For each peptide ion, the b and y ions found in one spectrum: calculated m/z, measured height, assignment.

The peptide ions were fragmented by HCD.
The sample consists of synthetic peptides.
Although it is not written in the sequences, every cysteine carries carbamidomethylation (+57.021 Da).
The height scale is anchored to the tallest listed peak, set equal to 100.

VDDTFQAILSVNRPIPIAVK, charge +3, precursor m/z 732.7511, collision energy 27
147.113,15 y1;
215.103,35 b2;
246.181,7 y2;
317.218,7 y3;
330.130,19 b3;
431.177,27 b4;
527.355,12 y5;
578.246,11 b5;
597.372,27 y11++;
653.914,40 y12++;
710.456,51 y13++;
745.974,72 y14++;
810.004,100 y15++;
883.538,71 y16++;
934.062,31 y17++;
991.575,85 y18++;
1049.089,43 y19++

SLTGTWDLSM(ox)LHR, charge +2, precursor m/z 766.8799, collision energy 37
175.119,77 y1;
201.123,100 b2;
302.171,17 b3;
312.178,32 y2;
425.262,22 y3;
537.263,7 y8++;
572.297,10 y4;
659.329,42 y5;
772.413,48 y6;
887.440,51 y7;
1073.520,31 y8;
1174.567,5 y9;
1231.589,16 y10;
1332.636,7 y11

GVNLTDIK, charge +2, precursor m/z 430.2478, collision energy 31
147.113,42 y1;
157.097,56 b2;
260.197,88 y2;
271.140,25 b3;
375.224,23 y3;
384.224,2 b4;
476.271,60 y4;
485.272,2 b5;
589.356,31 y5;
703.398,100 y6

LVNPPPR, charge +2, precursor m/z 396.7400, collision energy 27
175.119,2 y1;
213.160,33 b2;
233.642,26 y4++;
272.172,3 y2;
290.664,10 y5++;
327.203,9 b3;
340.198,1 y6++;
369.224,25 y3;
424.255,1 b4;
466.277,93 y4;
580.320,100 y5;
679.389,5 y6

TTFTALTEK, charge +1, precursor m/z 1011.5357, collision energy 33
147.113,25 y1;
203.103,32 b2;
276.155,34 y2;
350.171,24 b3;
377.203,100 y3;
451.219,38 b4;
490.287,75 y4;
522.256,35 b5;
561.324,55 y5;
635.340,11 b6;
662.372,29 y6;
736.388,11 b7;
809.440,23 y7;
910.488,5 y8

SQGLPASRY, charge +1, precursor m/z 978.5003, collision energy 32
216.098,26 b2;
273.119,100 b3;
338.182,15 y2;
386.203,17 b4;
425.214,15 y3;
593.304,62 y5;
797.426,53 b8

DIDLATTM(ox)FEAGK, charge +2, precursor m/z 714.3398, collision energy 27
147.113,4 y1;
204.134,10 y2;
229.118,38 b2;
275.171,15 y3;
344.145,100 b3;
404.214,6 y4;
450.710,1 y8++;
457.229,23 b4;
486.229,2 y9++;
528.266,15 b5;
542.771,2 y10++;
551.282,9 y5;
600.284,1 y11++;
629.314,3 b6;
698.318,8 y6;
730.362,1 b7;
799.365,25 y7;
877.397,1 b8;
900.413,72 y8;
971.450,77 y9;
1084.534,17 y10;
1199.561,34 y11

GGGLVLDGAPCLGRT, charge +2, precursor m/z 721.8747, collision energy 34
115.050,1 b2;
172.072,11 b3;
276.167,2 y2;
285.156,74 b4;
333.188,12 y3;
384.224,25 b5;
446.272,5 y4;
497.308,3 b6;
606.303,4 y5;
612.335,2 b7;
703.356,86 y6;
740.394,2 b9;
774.393,12 y7;
831.414,100 y8;
946.441,78 y9;
1059.525,94 y10;
1158.594,26 y11

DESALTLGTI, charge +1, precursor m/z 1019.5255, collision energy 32
132.102,8 y1;
233.150,18 y2;
245.077,85 b2;
290.171,22 y3;
332.109,74 b3;
403.146,100 b4;
403.255,7 y4;
504.303,13 y5;
516.230,54 b5;
617.278,53 b6;
617.387,3 y6;
730.362,8 b7;
787.383,7 b8;
888.431,2 b9

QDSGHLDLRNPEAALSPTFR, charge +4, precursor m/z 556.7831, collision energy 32
175.119,12 y1;
244.093,2 b2;
260.648,49 y4++;
304.164,11 y5++;
322.187,6 y2;
423.235,26 y3;
454.885,1 b12+++;
478.564,6 b13+++;
520.288,100 y4;
525.205,3 b5;
607.320,76 y5;
612.995,2 y16+++;
617.302,2 b11++;
638.289,2 b6;
679.862,2 y12++;
681.823,10 b12++;
699.355,5 y19+++;
717.342,25 b13++;
720.404,21 y6;
736.404,9 y13++;
752.861,32 b14++;
791.441,9 y7;
793.918,10 y14++;
809.403,5 b15++;
850.460,7 y15++;
862.478,8 y8

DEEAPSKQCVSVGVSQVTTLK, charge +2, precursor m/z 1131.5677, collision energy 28
245.077,14 b2;
260.197,12 y2;
361.245,16 y3;
374.119,14 b3;
445.157,12 b4;
462.292,23 y4;
743.846,13 b14++;
776.451,15 y7;
885.395,17 b8;
909.493,100 y17++;
932.541,27 y9;
945.012,50 y18++;
1009.533,24 y19++;
1074.054,24 y20++;
1118.642,27 y11;
1330.594,18 b12;
1377.741,23 y13;
1486.684,13 b14;
1505.799,14 y14;
1817.979,19 y17